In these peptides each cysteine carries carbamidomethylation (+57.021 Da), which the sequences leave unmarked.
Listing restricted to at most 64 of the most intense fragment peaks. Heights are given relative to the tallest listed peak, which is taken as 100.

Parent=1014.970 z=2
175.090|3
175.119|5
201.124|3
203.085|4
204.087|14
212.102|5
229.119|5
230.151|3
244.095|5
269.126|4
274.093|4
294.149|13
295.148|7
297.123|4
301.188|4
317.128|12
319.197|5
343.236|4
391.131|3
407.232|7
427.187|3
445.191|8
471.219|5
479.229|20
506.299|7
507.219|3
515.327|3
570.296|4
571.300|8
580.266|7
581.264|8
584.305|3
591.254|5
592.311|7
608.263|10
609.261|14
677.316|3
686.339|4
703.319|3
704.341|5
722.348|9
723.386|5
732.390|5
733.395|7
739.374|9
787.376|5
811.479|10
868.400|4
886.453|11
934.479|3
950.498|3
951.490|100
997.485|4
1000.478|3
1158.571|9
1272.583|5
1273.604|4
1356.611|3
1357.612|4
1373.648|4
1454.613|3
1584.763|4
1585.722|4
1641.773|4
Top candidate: MANAGPNTNGSQFFICTAK (0.99)
Elemental formula: C86H133N25O28S2; Monoisotopic mass: 2027.9193 Da; Intensity explained: 30%; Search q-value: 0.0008; Specificity: one end was not made by the enzyme
Annotation:
175.090,a2
201.124,y2-NH3
203.085,b2
269.126,internal GPN
301.188,y3-H2O
317.128,b3
319.197,y3
445.191,b5
479.229,y4
592.311,y5
722.348,y6-NH3
739.374,y6
886.453,y7
997.485,y8-NH3
1158.571,y10
1272.583,y11
1356.611,y12-NH3
1357.612,y12-NH3 iso1
1373.648,y12
1584.763,y14
1641.773,y15

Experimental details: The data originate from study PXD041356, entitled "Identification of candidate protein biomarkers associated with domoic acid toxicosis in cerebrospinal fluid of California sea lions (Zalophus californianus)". This one is from Zalophus californianus. Recorded for this sample: material: cerebrospinal fluid; setting: stranded animals in rehabilitation, collected post-mortem. Peptides were generated by digestion with trypsin. The instrument in this experiment was Orbitrap Fusion Lumos.